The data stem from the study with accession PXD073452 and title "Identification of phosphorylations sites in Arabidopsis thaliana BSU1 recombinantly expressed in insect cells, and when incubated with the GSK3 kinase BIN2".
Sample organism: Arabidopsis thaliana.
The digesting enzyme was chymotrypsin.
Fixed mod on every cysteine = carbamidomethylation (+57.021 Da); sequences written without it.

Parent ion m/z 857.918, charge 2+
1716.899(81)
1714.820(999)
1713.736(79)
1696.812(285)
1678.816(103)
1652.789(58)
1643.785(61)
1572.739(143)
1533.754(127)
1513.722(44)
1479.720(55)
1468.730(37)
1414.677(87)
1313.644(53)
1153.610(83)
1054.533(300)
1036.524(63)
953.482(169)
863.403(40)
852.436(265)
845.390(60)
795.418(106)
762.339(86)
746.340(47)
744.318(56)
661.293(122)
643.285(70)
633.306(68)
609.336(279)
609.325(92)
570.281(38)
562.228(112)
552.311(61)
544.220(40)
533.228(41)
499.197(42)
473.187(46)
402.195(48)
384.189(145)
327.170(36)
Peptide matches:
1. AAGTTCVTTGWGLTRY (99%)
Share of listed intensity explained: 76%
Bond coverage: 12 of 15
Protein match: Chymotrypsinogen A (P00766)
Position in protein: 131-146
Precursor neutral mass: 1713.821 Da
Residues whose order the peaks leave open: G3-T4, L13-R15
Annotated peaks:
1714.820	prec
1054.533	y9
609.336	y5
852.436	y7
953.482	y8
384.189	b5-18
1572.739	y14
1533.754	b15
661.293	b7
562.228	b6
795.418	y6
1414.677	y12
762.339	b8
1153.610	y10
643.285	b7-18
633.306	a7
1036.524	y9-18
552.311	y4
1643.785	y15
845.390	b9-18
1313.644	y11
402.195	b5
544.220	b6-18
863.403	b9